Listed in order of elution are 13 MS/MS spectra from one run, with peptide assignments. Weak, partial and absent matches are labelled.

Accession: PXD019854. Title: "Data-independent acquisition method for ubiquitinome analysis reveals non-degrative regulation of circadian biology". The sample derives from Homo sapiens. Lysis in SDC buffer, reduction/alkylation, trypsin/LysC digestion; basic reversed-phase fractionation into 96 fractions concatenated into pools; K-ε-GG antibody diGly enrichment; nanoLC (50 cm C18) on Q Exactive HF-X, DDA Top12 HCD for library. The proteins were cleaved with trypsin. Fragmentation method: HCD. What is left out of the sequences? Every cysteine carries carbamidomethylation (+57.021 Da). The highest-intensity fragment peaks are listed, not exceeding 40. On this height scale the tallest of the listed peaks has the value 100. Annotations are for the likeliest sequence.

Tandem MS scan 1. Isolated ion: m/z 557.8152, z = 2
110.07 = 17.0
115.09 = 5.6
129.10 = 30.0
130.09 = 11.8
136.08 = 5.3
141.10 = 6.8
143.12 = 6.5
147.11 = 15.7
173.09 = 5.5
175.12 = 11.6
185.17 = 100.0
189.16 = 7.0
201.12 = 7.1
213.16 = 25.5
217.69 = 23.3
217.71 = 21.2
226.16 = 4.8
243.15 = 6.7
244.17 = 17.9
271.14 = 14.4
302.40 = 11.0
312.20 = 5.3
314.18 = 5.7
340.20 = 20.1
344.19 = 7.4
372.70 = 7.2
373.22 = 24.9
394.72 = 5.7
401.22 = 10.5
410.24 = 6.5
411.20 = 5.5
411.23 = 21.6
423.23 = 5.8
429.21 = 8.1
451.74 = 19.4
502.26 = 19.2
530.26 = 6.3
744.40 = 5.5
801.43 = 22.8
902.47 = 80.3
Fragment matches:
175.12: y1
373.22: y3
502.26: y4
744.40: y5
372.70: y5 2+
801.43: y6
401.22: y6 2+
902.47: y7
451.74: y7 2+
213.16: b2
411.23: b7-H2O 2+
185.17: a2
201.12: int. VT
530.26: int. TGK[GG]E
Match: LVTGK[GG]EPTR
Reliability: secure, 99%
Mods: a diglycine remnant of ubiquitin on K5 | Formula: C47H83N15O16 | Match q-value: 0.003 | Precursor neutral mass: 1113.616 Da

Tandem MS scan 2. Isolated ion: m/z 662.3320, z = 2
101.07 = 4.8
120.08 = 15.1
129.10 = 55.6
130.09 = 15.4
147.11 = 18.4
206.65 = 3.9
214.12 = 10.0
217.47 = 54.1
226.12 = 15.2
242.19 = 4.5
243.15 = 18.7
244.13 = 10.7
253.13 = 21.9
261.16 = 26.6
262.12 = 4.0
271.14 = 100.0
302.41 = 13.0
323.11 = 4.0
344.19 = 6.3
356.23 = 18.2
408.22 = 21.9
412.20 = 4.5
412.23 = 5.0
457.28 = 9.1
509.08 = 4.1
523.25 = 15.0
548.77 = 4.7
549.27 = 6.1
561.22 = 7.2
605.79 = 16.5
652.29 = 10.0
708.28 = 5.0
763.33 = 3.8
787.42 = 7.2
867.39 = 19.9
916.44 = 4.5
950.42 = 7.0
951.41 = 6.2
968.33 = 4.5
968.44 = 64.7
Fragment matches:
147.11: y1
261.16: y2
408.22: y3
523.25: y4
652.29: y5
867.39: y7
968.44: y8
605.79: y9 2+
356.23: b2
457.28: b3
916.44: b7
129.10: y1-H2O
130.09: y1-NH3
243.15: y2-H2O
244.13: y2-NH3
763.33: y6-NH3
950.42: y8-H2O
951.41: y8-NH3
262.12: int. FN
344.19: int. K[GG]T
101.07: Q immonium
120.08: F immonium
Match: IK[GG]TSQEDFNK
Reliability: secure, 99%
Mods: a diglycine remnant of ubiquitin on K2 | Formula: C56H90N16O21 | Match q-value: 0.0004 | Precursor neutral mass: 1322.649 Da

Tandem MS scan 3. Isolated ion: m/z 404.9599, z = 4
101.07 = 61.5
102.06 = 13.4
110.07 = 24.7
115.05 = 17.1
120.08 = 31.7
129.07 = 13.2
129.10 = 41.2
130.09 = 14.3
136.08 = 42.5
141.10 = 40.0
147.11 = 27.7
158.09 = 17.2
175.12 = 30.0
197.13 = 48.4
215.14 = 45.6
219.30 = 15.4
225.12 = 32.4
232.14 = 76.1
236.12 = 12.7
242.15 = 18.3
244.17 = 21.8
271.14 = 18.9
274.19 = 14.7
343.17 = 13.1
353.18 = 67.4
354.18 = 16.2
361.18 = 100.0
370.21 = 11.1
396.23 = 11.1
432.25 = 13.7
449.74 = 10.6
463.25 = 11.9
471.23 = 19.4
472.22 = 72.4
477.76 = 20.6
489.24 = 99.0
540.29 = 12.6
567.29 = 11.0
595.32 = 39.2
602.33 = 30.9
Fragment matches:
175.12: y1
274.19: y2
540.29: y4
463.25: y8 2+
158.09: y1-NH3
101.07: Q immonium
102.06: E immonium
110.07: H immonium
136.08: Y immonium
Match: AK[GG]SQYSGQLHEVR
Reliability: probable, 90%
Mods: a diglycine remnant of ubiquitin on K2 | Formula: C68H109N23O23 | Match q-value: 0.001 | Precursor neutral mass: 1615.810 Da

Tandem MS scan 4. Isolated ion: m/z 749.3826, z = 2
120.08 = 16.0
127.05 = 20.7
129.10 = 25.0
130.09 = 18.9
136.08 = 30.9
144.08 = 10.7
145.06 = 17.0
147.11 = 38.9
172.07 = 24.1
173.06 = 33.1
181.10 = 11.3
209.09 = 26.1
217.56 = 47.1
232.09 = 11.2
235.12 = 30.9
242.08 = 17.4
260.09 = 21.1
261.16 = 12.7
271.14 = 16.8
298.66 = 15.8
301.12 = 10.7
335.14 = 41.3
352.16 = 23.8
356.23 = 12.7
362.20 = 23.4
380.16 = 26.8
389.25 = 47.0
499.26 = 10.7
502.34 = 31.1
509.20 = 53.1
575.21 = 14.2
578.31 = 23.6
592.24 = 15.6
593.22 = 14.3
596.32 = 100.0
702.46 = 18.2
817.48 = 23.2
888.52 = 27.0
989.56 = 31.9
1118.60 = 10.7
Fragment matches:
147.11: y1
389.25: y2
502.34: y3
702.46: y5
817.48: y6
888.52: y7
989.56: y8
1118.60: y9
209.09: b2
380.16: b4
509.20: b5
129.10: y1-H2O
130.09: y1-NH3
592.24: b6-H2O
593.22: b6-NH3
181.10: a2
352.16: a4
301.12: int. GNE
Match: [Gln->pyro-Glu]-QPGNETADTVLK[GG]K
Reliability: secure, 99%
Mods: cyclisation to pyroglutamate on the N-terminus and a diglycine remnant of ubiquitin on K12 | Formula: C63H104N18O24 | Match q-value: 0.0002 | Precursor neutral mass: 1496.751 Da

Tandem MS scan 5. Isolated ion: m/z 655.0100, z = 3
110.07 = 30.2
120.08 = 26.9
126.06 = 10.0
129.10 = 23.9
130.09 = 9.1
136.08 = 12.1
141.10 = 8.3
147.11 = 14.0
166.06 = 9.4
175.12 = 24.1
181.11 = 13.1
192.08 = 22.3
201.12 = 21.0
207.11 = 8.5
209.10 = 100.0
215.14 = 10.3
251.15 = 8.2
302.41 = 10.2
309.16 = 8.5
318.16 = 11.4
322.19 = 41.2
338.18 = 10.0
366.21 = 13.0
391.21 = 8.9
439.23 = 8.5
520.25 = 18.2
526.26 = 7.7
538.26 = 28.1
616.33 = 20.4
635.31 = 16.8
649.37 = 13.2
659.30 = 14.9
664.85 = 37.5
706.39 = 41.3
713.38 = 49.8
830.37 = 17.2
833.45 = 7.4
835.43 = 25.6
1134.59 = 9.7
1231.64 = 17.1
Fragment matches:
175.12: y1
338.18: y2
439.23: y3
649.37: y5
706.39: y6
835.43: y7
1134.59: y9
1231.64: y10
616.33: y10 2+
664.85: y11 2+
713.38: y12 2+
209.10: b2
322.19: b3
538.26: b5
635.31: b6
318.16: b6 2+
391.21: b4-H2O
520.25: b5-H2O
309.16: b6-H2O 2+
181.11: a2
201.12: int. LS
215.14: int. LT
251.15: int. HL
526.26: int. PGK[GG]E
110.07: H immonium
136.08: Y immonium
Match: AHLSEPPPGK[GG]EGPLTYR
Reliability: secure, 99%
Mods: a diglycine remnant of ubiquitin on K10 | Formula: C87H135N25O27 | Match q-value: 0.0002 | Precursor neutral mass: 1962.008 Da

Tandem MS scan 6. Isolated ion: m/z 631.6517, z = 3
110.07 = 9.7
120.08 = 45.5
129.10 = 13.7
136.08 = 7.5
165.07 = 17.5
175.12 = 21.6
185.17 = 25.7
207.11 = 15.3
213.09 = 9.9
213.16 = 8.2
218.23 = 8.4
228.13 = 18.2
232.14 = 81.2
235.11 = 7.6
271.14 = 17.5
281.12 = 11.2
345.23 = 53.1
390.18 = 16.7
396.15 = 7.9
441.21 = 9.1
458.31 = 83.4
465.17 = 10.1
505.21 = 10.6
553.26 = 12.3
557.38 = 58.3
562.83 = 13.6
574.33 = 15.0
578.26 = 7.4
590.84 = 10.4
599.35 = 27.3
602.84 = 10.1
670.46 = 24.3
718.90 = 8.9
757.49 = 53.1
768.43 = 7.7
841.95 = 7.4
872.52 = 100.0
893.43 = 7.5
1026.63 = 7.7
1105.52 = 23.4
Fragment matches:
893.43: y7
1105.52: y9
553.26: y9 2+
235.11: b2
129.10: y1-H2O
207.11: a2
120.08: F immonium
Match: FSGAVLNVPDTSDNSK[GG]K
Reliability: uncertain, 50%
Also possible: FSGAVLNVPDTSDNSKK[GG], outside chance, 10%
The peaks do not settle the modification site.
Precursor neutral mass: 1891.933 Da

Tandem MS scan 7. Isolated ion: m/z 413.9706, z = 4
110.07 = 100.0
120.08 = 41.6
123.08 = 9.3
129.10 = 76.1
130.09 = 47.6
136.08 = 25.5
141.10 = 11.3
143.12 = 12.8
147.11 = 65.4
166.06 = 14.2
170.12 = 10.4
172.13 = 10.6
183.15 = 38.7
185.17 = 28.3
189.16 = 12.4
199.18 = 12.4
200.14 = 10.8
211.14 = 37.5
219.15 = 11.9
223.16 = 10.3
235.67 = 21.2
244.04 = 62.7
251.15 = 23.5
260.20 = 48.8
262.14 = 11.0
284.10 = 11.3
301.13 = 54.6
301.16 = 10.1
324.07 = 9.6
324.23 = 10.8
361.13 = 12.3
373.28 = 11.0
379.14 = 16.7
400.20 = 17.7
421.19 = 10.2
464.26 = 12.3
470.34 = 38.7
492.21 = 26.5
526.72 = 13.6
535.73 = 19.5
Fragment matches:
147.11: y1
260.20: y2
373.28: y3
470.34: y4
235.67: y4 2+
301.13: b2
400.20: b3
492.21: b8 2+
535.73: b9 2+
129.10: y1-H2O
130.09: y1-NH3
526.72: b9-H2O 2+
183.15: int. LP-CO
211.14: int. LP
324.23: int. LPI
110.07: H immonium
136.08: Y immonium
Match: YHVM[Oxidation]ANHNSLPILK
Reliability: secure, 99%
Mods: oxidation on M4 | Formula: C74H117N21O20S | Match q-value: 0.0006 | Precursor neutral mass: 1651.853 Da

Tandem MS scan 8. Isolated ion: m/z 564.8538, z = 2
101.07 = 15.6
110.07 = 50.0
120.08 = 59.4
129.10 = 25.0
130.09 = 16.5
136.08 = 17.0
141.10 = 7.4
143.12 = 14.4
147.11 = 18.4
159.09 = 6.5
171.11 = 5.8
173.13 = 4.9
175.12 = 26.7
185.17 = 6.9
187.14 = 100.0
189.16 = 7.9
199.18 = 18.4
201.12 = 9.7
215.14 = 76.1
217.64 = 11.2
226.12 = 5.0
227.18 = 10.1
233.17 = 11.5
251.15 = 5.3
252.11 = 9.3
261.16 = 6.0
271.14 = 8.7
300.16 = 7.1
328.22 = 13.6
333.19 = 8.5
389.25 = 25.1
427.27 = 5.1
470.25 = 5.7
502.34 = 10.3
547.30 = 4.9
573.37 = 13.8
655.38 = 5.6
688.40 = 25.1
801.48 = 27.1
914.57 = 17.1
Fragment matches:
147.11: y1
389.25: y2
502.34: y3
573.37: y4
688.40: y5
801.48: y6
914.57: y7
215.14: b2
328.22: b3
129.10: y1-H2O
130.09: y1-NH3
187.14: a2
199.18: int. LI-CO
227.18: int. LI
300.16: int. LDA
427.27: int. ALK[GG]
Match: TLILDALK[GG]K
Reliability: secure, 99%
Mods: a diglycine remnant of ubiquitin on K8 | Formula: C51H93N13O15 | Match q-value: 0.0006 | Precursor neutral mass: 1127.693 Da

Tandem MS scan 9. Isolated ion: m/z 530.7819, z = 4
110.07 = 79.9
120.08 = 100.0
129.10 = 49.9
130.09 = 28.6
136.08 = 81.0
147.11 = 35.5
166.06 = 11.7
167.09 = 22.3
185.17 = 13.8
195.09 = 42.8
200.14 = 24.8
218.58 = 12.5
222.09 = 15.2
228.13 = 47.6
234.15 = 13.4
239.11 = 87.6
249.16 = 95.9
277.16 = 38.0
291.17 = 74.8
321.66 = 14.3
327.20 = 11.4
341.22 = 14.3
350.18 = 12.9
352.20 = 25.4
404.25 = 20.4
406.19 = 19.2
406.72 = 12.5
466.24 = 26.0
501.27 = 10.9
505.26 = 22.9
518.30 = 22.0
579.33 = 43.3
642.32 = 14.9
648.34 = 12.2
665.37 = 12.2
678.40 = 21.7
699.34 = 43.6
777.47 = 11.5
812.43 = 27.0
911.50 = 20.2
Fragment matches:
147.11: y1
234.15: y2
291.17: y3
404.25: y4
518.30: y5
665.37: y6
277.16: b2
129.10: y1-H2O
130.09: y1-NH3
648.34: y6-NH3
501.27: b4-H2O
505.26: b7-H2O 2+
249.16: a2
200.14: int. NL-CO
228.13: int. NL
110.07: H immonium
120.08: F immonium
136.08: Y immonium
Match: LYLEEK[GG]HSEVLFNLGSK
Reliability: probable, 90%
Mods: a diglycine remnant of ubiquitin on K6 | Formula: C96H150N24O30 | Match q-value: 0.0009 | Precursor neutral mass: 2119.098 Da

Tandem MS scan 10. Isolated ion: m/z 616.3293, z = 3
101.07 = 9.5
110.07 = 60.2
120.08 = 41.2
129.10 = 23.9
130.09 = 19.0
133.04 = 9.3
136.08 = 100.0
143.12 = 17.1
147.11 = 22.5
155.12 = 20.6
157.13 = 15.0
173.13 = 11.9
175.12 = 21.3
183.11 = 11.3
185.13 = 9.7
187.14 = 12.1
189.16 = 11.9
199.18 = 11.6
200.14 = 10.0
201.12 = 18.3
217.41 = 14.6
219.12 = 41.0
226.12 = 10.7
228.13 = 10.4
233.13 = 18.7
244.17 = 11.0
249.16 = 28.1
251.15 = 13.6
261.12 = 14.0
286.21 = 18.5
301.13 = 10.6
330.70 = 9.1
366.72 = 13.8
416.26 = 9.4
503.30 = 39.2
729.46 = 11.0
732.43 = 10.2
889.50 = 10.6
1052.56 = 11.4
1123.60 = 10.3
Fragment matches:
175.12: y1
416.26: y4
503.30: y5
729.46: y7
889.50: y8
1052.56: y9
1123.60: y10
183.11: b2-CH4SO
219.12: a2
173.13: int. IS-CO
200.14: int. VQ-CO
201.12: int. IS
228.13: int. VQ
251.15: int. LH
101.07: Q immonium
110.07: H immonium
133.04: C(cam) immonium
136.08: Y immonium
Match: M[Oxidation]VQVLHAYCIISAGIR
Reliability: probable, 90%
Mods: oxidation on M1 | Formula: C81H135N23O22S2 | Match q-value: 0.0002 | Precursor neutral mass: 1845.966 Da

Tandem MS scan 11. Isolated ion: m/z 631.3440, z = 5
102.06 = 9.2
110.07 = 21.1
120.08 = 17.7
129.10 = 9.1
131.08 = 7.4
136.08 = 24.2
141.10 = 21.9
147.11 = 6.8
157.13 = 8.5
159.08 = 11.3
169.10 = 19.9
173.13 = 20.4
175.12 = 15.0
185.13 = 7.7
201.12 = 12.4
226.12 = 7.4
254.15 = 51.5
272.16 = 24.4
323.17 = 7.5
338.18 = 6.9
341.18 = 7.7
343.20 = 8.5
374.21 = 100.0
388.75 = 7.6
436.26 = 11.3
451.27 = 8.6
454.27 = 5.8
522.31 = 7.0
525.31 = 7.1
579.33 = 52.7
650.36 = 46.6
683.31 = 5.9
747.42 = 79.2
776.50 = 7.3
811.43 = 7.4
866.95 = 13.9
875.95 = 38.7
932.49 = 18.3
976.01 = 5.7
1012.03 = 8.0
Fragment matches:
175.12: y1
338.18: y2
451.27: y3
522.31: y4
579.33: y5
650.36: y6
747.42: y7
374.21: y7 2+
159.08: b2
272.16: b3
343.20: b4
254.15: b3-H2O
525.31: b6-H2O
131.08: a2
141.10: int. PA-CO
157.13: int. LA-CO
169.10: int. PA
173.13: int. SL-CO
185.13: int. LA
201.12: int. SL
226.12: int. PAG
102.06: E immonium
110.07: H immonium
136.08: Y immonium
Match: ASLASLPPLHVAK[GG]LSHEGPGSELPAGALYR
Reliability: probable, 90%
Mods: a diglycine remnant of ubiquitin on K13 | Formula: C141H226N40O42 | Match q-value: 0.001 | Precursor neutral mass: 3151.684 Da

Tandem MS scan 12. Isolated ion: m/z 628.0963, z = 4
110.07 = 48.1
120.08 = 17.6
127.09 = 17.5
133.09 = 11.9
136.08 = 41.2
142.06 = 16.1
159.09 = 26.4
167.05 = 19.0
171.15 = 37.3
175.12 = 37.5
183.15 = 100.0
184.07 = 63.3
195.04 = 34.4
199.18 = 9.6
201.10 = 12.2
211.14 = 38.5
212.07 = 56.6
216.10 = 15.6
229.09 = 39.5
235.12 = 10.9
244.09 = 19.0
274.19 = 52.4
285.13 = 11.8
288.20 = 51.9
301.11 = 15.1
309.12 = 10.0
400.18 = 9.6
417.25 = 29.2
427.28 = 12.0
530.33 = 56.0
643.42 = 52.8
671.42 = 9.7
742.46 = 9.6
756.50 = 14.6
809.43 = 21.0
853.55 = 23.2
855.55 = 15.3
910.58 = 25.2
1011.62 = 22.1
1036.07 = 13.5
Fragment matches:
175.12: y1
288.20: y2
417.25: y3
530.33: y4
643.42: y5
756.50: y6
853.55: y7
427.28: y7 2+
910.58: y8
1011.62: y9
1036.07: y16 2+
229.09: b2
212.07: b2-NH3
309.12: b3-NH3
201.10: a2
183.15: int. PI-CO
211.14: int. PI
285.13: int. FH
110.07: H immonium
120.08: F immonium
136.08: Y immonium
Match: NNPIYQFHIEK[GG]TGPLLIELR
Reliability: secure, 99%
Mods: a diglycine remnant of ubiquitin on K11 | Formula: C115H181N31O32 | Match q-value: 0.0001 | Precursor neutral mass: 2508.356 Da

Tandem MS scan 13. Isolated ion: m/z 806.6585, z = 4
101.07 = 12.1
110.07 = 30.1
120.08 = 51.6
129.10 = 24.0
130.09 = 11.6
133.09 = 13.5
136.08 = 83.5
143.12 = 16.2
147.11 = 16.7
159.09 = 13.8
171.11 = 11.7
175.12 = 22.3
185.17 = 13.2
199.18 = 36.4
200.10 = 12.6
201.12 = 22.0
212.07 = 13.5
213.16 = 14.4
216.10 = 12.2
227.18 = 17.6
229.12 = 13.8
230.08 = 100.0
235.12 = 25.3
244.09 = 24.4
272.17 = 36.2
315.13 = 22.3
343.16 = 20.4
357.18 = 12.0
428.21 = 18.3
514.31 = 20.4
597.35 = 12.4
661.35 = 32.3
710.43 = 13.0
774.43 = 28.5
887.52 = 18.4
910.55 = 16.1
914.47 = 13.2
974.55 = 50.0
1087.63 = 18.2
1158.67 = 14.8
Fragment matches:
175.12: y1
272.17: y2
514.31: y3
661.35: y4
774.43: y5
887.52: y6
974.55: y7
1087.63: y8
1158.67: y9
230.08: b2
343.16: b3
597.35: y4-CH4SO
710.43: y5-CH4SO
910.55: y7-CH4SO
212.07: b2-H2O
143.12: int. GL-CO
171.11: int. GL
199.18: int. LI-CO
200.10: int. GAA
201.12: int. LS
216.10: int. QD-CO
227.18: int. LI
229.12: int. ID
244.09: int. QD
315.13: int. DGAA
357.18: int. IDGA
101.07: Q immonium
136.08: Y immonium
Match: DNLSGLSADM[Oxidation]QDYGLIIDGAALSLIM[Oxidation]K[GG]PR
Reliability: probable, 90%
Mods: oxidation on M10, oxidation on M26 and a diglycine remnant of ubiquitin on K27 | Formula: C137H227N37O48S2 | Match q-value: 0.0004 | Precursor neutral mass: 3222.605 Da